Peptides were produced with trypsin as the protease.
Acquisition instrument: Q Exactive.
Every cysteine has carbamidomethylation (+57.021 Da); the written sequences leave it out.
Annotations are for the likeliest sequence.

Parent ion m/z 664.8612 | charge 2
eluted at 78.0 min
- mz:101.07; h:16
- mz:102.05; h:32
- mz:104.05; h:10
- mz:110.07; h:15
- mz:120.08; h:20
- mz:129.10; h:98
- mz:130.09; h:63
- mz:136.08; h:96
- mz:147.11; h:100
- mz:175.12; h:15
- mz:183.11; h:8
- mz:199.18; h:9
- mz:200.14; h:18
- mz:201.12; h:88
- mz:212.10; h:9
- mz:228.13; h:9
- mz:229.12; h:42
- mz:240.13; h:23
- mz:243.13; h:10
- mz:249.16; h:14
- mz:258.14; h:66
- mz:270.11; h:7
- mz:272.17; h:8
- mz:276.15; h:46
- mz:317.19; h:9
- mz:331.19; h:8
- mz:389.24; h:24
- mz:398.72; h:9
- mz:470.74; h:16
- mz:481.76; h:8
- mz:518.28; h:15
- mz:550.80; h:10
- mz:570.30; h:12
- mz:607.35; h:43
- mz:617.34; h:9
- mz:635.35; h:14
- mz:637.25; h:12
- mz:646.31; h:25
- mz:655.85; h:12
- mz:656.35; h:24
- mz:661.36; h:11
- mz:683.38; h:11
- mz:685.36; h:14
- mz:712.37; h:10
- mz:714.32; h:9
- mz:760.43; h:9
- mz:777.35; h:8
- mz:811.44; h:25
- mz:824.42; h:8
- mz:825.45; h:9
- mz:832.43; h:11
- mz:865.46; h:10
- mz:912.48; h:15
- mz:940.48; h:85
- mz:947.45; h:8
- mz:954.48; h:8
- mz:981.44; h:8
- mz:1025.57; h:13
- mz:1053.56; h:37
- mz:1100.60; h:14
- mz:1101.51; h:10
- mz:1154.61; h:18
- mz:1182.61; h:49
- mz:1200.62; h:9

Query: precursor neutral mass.
1327.708 Da, obtained as 2 × (m/z − 1.00728).

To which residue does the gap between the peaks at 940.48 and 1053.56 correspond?
The interval measures 113.08 and matches leucine or isoleucine (L/I), residue mass 113.08.

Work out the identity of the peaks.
[(147.11, "y1"), (129.10, "y1-H2O"), (201.12, "a2"), (940.48, "b8"), (258.14, "y2-H2O"), (130.09, "y1-NH3"), (1182.61, "b10"), (276.15, "y2"), (607.35, "y10²⁺"), (229.12, "b2"), (1053.56, "b9"), (102.05, "imm E"), (811.44, "b7"), (389.24, "y3"), (656.35, "parent-NH3²⁺"), (1154.61, "a10"), (101.07, "imm Q"), (470.74, "b8²⁺"), (518.28, "y4"), (912.48, "a8"), (1100.60, "y9"), (1025.57, "a9"), (570.30, "b5"), (655.85, "parent-H2O²⁺"), (683.38, "b6"), (243.13, "EL internal"), (550.80, "y9²⁺")]

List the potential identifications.
DLANRLQELEK, high